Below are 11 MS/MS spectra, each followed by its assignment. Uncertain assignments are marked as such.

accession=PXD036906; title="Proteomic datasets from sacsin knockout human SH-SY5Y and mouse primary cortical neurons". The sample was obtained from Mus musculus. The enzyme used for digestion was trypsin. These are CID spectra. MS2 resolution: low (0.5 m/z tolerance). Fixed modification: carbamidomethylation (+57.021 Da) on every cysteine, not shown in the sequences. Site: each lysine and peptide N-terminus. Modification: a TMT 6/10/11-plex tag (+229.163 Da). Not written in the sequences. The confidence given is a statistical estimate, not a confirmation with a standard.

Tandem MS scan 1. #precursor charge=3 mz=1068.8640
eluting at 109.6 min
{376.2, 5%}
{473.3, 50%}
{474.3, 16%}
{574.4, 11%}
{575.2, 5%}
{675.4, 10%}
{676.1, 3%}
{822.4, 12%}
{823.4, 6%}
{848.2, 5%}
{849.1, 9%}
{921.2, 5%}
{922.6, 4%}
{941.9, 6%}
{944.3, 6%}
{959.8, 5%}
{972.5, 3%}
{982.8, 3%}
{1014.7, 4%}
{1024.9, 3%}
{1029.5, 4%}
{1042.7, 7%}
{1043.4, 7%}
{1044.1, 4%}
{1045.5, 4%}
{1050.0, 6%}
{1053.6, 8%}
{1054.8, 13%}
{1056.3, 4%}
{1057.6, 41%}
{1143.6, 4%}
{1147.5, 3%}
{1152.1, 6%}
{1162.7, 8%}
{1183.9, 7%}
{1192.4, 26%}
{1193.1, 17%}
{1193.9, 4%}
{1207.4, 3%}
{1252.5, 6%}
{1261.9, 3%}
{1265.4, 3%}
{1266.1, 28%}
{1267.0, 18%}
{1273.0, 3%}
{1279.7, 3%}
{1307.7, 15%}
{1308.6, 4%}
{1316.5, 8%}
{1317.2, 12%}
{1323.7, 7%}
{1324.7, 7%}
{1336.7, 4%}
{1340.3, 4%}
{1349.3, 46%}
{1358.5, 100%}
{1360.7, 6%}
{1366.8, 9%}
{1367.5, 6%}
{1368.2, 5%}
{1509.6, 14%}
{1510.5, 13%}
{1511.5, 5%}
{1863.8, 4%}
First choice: FCIQACNEAGEGPLSQEYVFTTPK [90%]
Modifications: only the fixed ones
Precursor error: +0.9 ppm
Share of listed intensity explained: 32%
What each peak is:
y1 376.2
y2 473.3
y3 574.4
y4 675.4
y5 822.4
b8 1252.5
b11 1509.6
b15 1863.8
b19^2+ 1192.4
b20^2+ 1266.1
b21^2+ 1316.5
b22^2+ 1366.8
y2 isotope 474.3
y3 isotope 575.2
b11 isotope 1510.5

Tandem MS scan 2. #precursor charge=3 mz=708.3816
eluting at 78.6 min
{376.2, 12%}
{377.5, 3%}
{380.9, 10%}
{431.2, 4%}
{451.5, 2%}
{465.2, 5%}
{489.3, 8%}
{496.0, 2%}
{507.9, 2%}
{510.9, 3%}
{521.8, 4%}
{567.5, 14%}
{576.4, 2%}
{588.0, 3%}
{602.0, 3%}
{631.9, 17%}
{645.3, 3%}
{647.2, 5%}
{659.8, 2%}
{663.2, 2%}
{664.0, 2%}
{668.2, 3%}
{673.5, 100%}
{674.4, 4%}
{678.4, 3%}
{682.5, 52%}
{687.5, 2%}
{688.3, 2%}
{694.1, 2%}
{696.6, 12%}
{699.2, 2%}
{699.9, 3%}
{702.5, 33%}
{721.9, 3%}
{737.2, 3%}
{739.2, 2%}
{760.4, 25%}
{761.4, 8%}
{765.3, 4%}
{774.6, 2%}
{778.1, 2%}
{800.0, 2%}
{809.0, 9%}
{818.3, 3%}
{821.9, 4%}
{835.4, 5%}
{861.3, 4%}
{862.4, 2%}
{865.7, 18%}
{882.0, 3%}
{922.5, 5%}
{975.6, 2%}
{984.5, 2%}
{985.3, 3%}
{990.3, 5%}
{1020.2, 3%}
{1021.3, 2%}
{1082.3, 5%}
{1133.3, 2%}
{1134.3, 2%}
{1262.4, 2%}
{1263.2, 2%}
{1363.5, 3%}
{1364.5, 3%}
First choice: DLSDSSWIETPSSIK [99%]
Modifications: only the fixed ones
Precursor error: +1.4 ppm
Share of listed intensity explained: 72%
What each peak is:
y1 376.2
y2 489.3
y3 576.4
y5 760.4
y5^2+ 380.9
y6 861.3
y6^2+ 431.2
b7^2+ 510.9
b8^2+ 567.5
b9^2+ 631.9
b10 1363.5
b10^2+ 682.5
b10-18^2+ 673.5
b11-18^2+ 721.9
b12-18^2+ 765.3
b13-18^2+ 809.0
b14-18^2+ or b14-17^2+ 865.7
precursor-18^3+ 702.5
y5 isotope 761.4
y6 isotope 862.4
b10 isotope 1364.5

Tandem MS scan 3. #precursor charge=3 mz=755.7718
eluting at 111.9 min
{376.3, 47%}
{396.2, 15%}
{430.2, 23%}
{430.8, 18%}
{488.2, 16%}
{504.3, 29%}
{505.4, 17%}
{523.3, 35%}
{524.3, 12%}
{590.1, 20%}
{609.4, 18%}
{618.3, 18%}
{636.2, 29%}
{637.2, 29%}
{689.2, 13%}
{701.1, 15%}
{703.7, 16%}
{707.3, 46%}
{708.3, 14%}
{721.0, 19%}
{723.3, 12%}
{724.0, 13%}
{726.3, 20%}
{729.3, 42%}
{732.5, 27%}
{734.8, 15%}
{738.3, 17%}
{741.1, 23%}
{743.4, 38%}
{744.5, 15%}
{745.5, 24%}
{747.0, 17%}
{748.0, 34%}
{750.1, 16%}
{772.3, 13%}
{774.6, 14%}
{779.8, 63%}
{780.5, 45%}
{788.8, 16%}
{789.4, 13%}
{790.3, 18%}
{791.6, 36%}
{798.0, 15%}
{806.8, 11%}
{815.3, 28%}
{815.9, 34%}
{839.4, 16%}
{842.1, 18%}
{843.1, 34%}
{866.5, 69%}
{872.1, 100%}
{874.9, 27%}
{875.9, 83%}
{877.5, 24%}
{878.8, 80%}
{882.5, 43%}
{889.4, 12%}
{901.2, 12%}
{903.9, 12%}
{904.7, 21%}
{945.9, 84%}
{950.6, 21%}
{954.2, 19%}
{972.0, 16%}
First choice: AAATFVLANENNIALFK [90%]
Modifications: only the fixed ones
Precursor error: +0.1 ppm
Share of listed intensity explained: 31%
What each peak is:
y1 376.3
y2 523.3
y3 636.2
y4 707.3
y11^2+ 738.3
b6 790.3
b10^2+ 609.4
b12^2+ 723.3
b13^2+ 779.8
b14^2+ 815.9
b15^2+ 872.1
b16^2+ 945.9
y3-18 618.3
y2 isotope 524.3
y4 isotope 708.3

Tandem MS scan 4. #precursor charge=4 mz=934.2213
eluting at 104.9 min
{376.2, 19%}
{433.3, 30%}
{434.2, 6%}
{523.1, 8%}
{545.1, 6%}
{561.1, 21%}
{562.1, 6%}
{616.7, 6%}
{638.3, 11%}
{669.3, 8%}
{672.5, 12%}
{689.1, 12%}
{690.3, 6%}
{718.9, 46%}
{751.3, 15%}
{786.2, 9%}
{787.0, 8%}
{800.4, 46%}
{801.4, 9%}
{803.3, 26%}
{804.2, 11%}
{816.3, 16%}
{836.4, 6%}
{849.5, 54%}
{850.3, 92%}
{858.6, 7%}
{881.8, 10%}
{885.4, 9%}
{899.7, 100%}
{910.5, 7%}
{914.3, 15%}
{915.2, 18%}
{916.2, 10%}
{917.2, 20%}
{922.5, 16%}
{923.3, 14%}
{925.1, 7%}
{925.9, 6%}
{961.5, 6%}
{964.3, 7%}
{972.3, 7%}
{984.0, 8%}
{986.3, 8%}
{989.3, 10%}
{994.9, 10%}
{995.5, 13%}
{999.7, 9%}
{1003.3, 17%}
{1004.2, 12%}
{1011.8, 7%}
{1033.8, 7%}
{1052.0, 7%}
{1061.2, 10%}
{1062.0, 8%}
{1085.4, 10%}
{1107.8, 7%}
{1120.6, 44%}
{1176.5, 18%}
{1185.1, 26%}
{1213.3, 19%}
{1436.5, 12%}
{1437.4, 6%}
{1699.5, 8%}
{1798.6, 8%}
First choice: LAMLSQCQALSQACNYSEGETVVNVLDFK [90%]
Modifications: only the fixed ones
Precursor error: -0.2 ppm
Share of listed intensity explained: 21%
What each peak is:
y1 376.2
y2 523.1
y3 638.3
y4 751.3
y5 850.3
y6 964.3
y14^2+ 915.2
y15^2+ 972.3
y16^2+ 1052.0
b3 545.1
b9^2+ 616.7
b13^2+ 816.3

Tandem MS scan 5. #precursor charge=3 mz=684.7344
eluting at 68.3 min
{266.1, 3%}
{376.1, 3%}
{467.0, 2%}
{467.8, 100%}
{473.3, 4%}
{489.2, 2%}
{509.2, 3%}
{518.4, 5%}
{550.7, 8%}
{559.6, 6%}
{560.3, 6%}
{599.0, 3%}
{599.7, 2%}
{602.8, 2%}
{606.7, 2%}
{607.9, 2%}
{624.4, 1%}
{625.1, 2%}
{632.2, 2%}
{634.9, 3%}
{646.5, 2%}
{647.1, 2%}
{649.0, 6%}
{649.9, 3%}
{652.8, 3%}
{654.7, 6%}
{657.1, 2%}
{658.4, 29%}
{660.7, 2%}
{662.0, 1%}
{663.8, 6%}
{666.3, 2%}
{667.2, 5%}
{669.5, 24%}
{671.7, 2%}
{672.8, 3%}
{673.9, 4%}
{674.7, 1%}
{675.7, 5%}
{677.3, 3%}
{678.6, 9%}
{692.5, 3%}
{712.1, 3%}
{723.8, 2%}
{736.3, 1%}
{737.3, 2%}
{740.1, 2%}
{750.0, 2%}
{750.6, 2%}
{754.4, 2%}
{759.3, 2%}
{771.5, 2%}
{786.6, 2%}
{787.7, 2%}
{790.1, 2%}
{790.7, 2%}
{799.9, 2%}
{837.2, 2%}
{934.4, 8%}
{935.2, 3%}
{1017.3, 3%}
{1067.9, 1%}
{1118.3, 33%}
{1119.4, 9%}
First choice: QSGTPGFLTPPAPVPK [99%]
Modifications: only the fixed ones
Precursor error: -0.4 ppm
Share of listed intensity explained: 54%
What each peak is:
y1 376.1
y2 473.3
y4 669.5
y7 934.4
y7^2+ 467.8
y8^2+ 518.4
b8 1017.3
b9 1118.3
precursor-18^3+ 678.6
y7 isotope 935.2
b9 isotope 1119.4

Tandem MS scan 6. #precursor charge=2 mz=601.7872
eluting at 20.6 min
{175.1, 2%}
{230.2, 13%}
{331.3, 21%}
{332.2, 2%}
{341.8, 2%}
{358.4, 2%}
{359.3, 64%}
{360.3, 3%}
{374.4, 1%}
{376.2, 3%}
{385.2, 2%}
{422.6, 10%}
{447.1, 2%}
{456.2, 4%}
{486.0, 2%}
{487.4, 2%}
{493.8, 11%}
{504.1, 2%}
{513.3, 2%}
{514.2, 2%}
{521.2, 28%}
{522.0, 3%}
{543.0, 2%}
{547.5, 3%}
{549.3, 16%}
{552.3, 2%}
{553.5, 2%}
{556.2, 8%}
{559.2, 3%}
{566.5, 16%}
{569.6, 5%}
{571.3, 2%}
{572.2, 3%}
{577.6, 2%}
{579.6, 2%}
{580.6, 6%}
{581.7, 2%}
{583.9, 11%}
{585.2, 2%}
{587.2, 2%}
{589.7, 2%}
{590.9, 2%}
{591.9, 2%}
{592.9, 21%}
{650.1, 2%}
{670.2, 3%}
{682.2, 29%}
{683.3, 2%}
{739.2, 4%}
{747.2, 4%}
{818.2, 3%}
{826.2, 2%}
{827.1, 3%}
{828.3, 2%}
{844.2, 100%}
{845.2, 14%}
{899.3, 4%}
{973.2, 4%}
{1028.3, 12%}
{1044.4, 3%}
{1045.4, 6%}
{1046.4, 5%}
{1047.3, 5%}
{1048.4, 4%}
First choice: EPPEGCER [99%]
Modifications: only the fixed ones
Precursor error: -0.1 ppm
Share of listed intensity explained: 61%
What each peak is:
y1 175.1
y4 521.2
y6 747.2
y7 844.2
y7^2+ 422.6
b1 359.3
b2 456.2
b4 682.2
b5 739.2
b6 899.3
b7 1028.3
y3-17 447.1
y7-17 827.1
precursor-18^2+ 592.9
b1 isotope 360.3
y4 isotope 522.0
b4 isotope 683.3
y7-17 isotope 828.3
y7 isotope 845.2

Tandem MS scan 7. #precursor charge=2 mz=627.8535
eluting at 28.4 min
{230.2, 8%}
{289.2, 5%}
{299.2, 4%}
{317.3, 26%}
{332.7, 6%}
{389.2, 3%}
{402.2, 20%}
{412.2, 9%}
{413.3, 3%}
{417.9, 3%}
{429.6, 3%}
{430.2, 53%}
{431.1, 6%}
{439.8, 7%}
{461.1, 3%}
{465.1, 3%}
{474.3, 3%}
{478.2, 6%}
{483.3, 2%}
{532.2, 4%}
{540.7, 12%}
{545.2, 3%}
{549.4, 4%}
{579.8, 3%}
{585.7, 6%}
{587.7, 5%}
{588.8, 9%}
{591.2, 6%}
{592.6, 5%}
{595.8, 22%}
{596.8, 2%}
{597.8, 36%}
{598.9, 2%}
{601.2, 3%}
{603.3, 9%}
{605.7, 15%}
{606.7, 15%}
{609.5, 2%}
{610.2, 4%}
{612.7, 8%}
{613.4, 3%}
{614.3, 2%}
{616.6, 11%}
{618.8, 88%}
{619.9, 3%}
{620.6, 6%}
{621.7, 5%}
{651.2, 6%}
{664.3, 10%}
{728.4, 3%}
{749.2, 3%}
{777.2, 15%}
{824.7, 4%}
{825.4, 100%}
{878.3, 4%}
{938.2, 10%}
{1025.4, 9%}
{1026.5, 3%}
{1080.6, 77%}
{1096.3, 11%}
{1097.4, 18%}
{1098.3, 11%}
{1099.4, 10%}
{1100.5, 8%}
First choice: SIPHITSDR [99%]
Modifications: only the fixed ones
Precursor error: -0.5 ppm
Share of listed intensity explained: 58%
What each peak is:
y4 478.2
y5 591.2
y6 728.4
y7 825.4
y8 938.2
b1 317.3
b2 430.2
b4 664.3
b5 777.2
b8 1080.6
b8^2+ 540.7
b2-18 412.2
a1 289.2
a2 402.2
precursor-18^2+ 618.8
b2 isotope 431.1

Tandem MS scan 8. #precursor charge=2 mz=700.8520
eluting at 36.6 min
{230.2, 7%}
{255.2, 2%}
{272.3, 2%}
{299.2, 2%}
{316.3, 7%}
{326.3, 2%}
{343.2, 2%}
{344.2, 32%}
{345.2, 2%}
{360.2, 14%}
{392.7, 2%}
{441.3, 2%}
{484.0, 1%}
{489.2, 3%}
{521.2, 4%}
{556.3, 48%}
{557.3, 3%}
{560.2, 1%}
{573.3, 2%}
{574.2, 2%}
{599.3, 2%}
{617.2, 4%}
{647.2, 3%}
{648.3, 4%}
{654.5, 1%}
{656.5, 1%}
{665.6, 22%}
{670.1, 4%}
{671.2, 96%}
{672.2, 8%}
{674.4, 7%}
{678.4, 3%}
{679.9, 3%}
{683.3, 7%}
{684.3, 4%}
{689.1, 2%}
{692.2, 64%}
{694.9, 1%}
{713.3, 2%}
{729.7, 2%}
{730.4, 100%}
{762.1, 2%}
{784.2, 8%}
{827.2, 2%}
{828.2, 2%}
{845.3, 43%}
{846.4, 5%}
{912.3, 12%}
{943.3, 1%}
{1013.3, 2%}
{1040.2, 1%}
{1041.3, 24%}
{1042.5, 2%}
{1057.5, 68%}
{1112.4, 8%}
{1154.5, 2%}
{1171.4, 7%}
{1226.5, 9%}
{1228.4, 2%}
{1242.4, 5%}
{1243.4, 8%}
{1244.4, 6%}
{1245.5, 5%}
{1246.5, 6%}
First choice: NPDDLQEANR [99%]
Modifications: only the fixed ones
Precursor error: -0.0 ppm
Share of listed intensity explained: 79%
What each peak is:
y3 360.2
y4 489.2
y5 617.2
y6 730.4
y7 845.3
y9 1057.5
b1 344.2
b3 556.3
b4 671.2
b5 784.2
b6 912.3
b7 1041.3
b8 1112.4
b9 1226.5
y3-17 343.2
y6-17 713.3
y7-17 828.2
a1 316.3
precursor-18^2+ 692.2
b3 isotope 557.3
b4 isotope 672.2
y7 isotope 846.4

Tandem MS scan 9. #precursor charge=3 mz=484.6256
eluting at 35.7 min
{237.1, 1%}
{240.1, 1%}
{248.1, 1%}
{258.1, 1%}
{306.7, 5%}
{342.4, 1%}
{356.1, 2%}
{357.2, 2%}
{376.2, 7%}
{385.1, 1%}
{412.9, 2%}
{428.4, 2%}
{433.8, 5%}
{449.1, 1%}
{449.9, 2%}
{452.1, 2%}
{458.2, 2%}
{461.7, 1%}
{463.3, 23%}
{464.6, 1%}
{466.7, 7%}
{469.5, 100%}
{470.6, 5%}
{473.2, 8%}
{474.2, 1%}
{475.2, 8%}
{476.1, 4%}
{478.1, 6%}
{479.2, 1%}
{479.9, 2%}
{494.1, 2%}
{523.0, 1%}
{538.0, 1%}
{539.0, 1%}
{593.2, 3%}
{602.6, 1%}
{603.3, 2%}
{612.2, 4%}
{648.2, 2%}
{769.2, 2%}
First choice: EGGPLAPQPK [65%]
What each peak is:
y1 376.2
y2 or b3 473.2

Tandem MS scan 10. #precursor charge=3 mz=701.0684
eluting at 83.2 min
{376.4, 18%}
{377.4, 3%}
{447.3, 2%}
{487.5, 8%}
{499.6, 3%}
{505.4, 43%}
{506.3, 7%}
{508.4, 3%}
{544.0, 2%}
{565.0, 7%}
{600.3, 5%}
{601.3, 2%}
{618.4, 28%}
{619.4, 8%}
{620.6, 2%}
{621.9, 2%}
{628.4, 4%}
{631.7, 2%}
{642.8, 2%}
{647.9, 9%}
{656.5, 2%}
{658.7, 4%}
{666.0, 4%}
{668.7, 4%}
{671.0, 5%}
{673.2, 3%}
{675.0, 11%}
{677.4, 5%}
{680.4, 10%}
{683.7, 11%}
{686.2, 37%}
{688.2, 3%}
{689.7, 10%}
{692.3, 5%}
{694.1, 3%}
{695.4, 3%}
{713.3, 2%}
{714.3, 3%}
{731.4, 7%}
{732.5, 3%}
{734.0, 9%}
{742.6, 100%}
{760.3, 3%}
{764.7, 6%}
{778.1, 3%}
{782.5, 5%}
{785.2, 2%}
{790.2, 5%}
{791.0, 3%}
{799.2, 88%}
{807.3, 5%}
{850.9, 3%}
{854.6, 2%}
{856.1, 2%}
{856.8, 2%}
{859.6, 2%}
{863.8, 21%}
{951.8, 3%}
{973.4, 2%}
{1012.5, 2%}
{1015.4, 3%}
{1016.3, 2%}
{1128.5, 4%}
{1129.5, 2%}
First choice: VNEVNTEINQLIEK [99%]
Modifications: only the fixed ones
Precursor error: +0.1 ppm
Share of listed intensity explained: 64%
What each peak is:
y1 376.4
y2 505.4
y3 618.4
y4 731.4
y5 859.6
b10^2+ 686.2
b11^2+ 742.6
b12^2+ 799.2
b13^2+ 863.8
y1 isotope 377.4
y2 isotope 506.3
y3 isotope 619.4
y4 isotope 732.5

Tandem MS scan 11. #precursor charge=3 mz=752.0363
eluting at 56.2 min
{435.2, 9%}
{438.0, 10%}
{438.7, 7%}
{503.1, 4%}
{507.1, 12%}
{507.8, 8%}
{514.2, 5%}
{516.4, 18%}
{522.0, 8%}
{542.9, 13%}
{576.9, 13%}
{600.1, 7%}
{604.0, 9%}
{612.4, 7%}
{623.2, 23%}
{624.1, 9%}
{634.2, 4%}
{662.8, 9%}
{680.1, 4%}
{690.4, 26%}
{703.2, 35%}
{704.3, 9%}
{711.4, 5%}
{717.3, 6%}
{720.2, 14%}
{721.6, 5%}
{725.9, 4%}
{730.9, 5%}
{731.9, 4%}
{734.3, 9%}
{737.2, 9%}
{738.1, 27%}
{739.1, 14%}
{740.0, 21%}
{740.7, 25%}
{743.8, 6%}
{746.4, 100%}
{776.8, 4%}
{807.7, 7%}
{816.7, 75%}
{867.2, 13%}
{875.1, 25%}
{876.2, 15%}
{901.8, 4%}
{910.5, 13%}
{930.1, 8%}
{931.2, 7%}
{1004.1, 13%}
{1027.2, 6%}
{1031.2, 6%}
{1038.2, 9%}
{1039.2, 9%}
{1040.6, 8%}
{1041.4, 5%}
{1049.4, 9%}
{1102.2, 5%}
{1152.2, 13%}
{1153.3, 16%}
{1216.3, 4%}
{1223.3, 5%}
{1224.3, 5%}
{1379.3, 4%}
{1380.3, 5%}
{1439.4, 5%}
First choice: SGETVINTANYHDTSPYR [99%]
Modifications: only the fixed ones
Precursor error: +0.3 ppm
Share of listed intensity explained: 53%
What each peak is:
y3 435.2
y4 522.0
y5 623.2
y6 738.1
y7 875.1
y7^2+ 438.0
y8 1038.2
y9 1152.2
y9^2+ 576.9
y10 1223.3
y10^2+ 612.4
y11^2+ 662.8
b3 503.1
b4 604.0
b5 703.2
b7 930.1
b9 1102.2
b10 1216.3
b11 1379.3
b11^2+ 690.4
b13^2+ 816.7
b15^2+ 910.5
b17^2+ 1040.6
b9-18^2+ 542.9
y6-18 or y12^2+ 720.2
b14^2+ or y15-18^2+ 867.2
y5 isotope 624.1
b5 isotope 704.3
y6 isotope 739.1